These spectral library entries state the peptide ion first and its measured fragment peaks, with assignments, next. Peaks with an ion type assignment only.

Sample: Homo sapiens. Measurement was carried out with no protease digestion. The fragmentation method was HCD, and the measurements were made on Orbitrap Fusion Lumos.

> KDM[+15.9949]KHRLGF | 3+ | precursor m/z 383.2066
110.0714/67 = Imm-H
112.0869/15 = Imm-R-NH3
120.0809/94 = Imm-F
166.0863/28 = y1
226.1184/38 = b2-H2O
227.1024/13 = b2-NH3
315.1787/18 = y5^2+
377.5331/13 = p-NH3^3+
379.2297/22 = y6^2+
478.2588/45 = y8-CH4SO^2+
492.2938/49 = y4
510.2605/18 = y8^2+
629.3519/100 = y5
757.4503/22 = y6
Conf.: 0.99

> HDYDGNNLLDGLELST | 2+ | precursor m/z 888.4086
110.0711/38 = Imm-H
136.0757/34 = Imm-Y
201.1234/34 = int LS
207.0975/22 = y2
243.1337/26 = int LE
286.1387/27 = int LDG
465.1911/30 = b8^2+
531.1841/25 = b4
816.2899/54 = b7
929.3757/100 = b8
1025.4324/26 = b9-NH3
1042.4564/53 = b9
1157.4819/57 = b10
1214.5057/89 = b11
1439.6010/26 = b13-NH3
1456.6302/63 = b13
Conf.: 0.99

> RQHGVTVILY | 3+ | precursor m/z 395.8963
136.0758/61 = Imm-Y
173.1284/4 = int VT-CO
182.0813/50 = y1
201.1234/2 = int VT
211.6169/2 = b3^2+
240.1266/8 = b4^2+
285.1678/2 = b2
289.6615/19 = b5^2+
295.1653/6 = y2
331.1801/100 = b6-H2O^2+
340.1853/46 = b6^2+
380.7143/20 = b7-H2O^2+
389.7195/14 = b7^2+
422.2258/5 = b3
451.2562/5 = y8^2+
479.2473/8 = b4
550.3214/3 = a5
578.3160/10 = b5
651.3685/2 = a6
661.3533/27 = b6-H2O
679.3637/25 = b6
750.4374/33 = a7
760.4227/2 = b7-H2O
778.4325/52 = b7
863.5215/18 = a8
891.5166/14 = b8
Conf.: 0.99

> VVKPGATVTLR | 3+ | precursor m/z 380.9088
155.0817/6 = int PG
158.0925/3 = y1-NH3
171.1494/25 = a2
173.1286/9 = int TV-CO
175.1191/24 = y1
187.1442/6 = int TL-CO
199.1443/6 = b2
201.1235/2 = int TV
215.1391/3 = int TL
226.1188/9 = int PGA
226.1551/3 = int KP
228.1708/6 = int VK
271.1765/4 = y2-NH3
288.2032/11 = y2
327.1665/7 = int PGAT
354.2137/9 = int KPGA
372.2241/3 = y3-NH3
389.2509/60 = y3
398.7377/9 = y8-H2O^2+
407.7429/29 = y8^2+
426.2352/2 = int PGATV
462.7852/6 = y9-H2O^2+
471.7906/14 = y9^2+
488.3195/29 = y4
552.3512/4 = b6
589.3674/15 = y5
635.3881/4 = b7-H2O
653.3989/5 = b7
660.4045/8 = y6
699.4156/6 = y7-H2O
717.4261/31 = y7
796.4684/15 = y8-H2O
814.4792/100 = y8
Conf.: 0.99

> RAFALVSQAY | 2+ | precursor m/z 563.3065
120.0808/27 = Imm-F
136.0758/81 = Imm-Y
182.0812/92 = y1
253.1182/32 = y2
287.1352/11 = int SQA
329.7050/22 = b6^2+
364.2159/22 = b7-H2O^2+
373.2218/12 = b7^2+
446.2511/13 = b4
559.3351/95 = b5
630.4083/27 = a6
658.4044/100 = b6
727.4277/24 = b7-H2O
745.4351/26 = b7
845.5005/25 = a8
873.4945/82 = b8
916.5372/24 = a9
944.5364/42 = b9
Conf.: 0.99